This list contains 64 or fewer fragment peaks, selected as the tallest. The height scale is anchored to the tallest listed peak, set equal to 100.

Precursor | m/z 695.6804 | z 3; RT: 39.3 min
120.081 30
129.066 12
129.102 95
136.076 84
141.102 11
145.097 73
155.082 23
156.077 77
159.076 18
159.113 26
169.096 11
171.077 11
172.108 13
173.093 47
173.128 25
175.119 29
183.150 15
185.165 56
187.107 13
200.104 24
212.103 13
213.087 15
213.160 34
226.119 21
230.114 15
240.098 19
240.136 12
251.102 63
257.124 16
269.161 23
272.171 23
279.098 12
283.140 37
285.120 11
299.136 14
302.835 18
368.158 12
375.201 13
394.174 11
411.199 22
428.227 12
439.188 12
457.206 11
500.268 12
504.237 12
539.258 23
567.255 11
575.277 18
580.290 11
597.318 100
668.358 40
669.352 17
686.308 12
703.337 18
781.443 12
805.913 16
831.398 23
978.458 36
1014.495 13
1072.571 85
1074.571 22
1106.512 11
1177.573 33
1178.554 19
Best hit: TAGSSAPGQQQPGHLAPPMPR
Certainty: 99%
Mods: none | Chemical formula: C88H141N29O28S | Bonds covered: 10 of 20 | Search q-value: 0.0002 | Stretches of unproven order: T1-A2, S4-A6, P7-Q11, P12-H14, P18-M19
Annotated peaks: 175.119 is y1 | 272.171 is y2 | 500.268 is y4 | 597.318 is y5 | 668.358 is y6 | 781.443 is y7 | 1072.571 is y10 | 805.913 is y15²⁺ | 173.093 is b2 | 230.114 is b3 | 580.290 is y5-NH3 | 155.082 is b2-H2O | 212.103 is b3-H2O | 299.136 is b4-H2O | 457.206 is b6-H2O | 145.097 is a2 | 226.119 is APG internal | 283.140 is PGQ internal | 411.199 is PGQQ internal | 539.258 is PGQQQ internal

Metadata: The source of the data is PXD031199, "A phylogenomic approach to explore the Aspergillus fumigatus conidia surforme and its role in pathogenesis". Trypsin shaving of the conidial surface of four Aspergillus species (A. fumigatus, A. fischeri, A. oerlinghausenensis, A. lentulus) in resting and swollen (4 h germinated) conidia. The aim is to find surface proteins unique to A. fumigatus. Three biological replicates per species. Experimental condition: material: conidial surface peptides (trypsin shaving); medium: potato dextrose agar. The peptides result from digestion with trypsin. Instrument of acquisition: Q Exactive HF.